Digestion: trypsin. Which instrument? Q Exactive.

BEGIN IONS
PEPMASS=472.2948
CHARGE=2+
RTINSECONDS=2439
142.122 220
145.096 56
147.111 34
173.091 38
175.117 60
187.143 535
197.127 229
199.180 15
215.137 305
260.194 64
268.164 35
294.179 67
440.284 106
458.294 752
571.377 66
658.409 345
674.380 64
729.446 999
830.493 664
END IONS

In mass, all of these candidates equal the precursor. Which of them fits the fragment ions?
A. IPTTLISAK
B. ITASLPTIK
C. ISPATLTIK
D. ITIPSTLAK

Best fit: B
Number of matched b and y ions: 2 for A, 8 for B, 3 for C and 4 for D.

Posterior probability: 99%
Peak annotations: {"145.096": "internal-TA-CO", "147.111": "y1", "173.091": "internal-TA", "187.143": "a2", "197.127": "b2-H2O", "215.137": "b2", "260.194": "y2", "268.164": "b3-H2O", "440.284": "y4-H2O", "458.294": "y4", "571.377": "y5", "658.409": "y6", "729.446": "y7", "830.493": "y8"}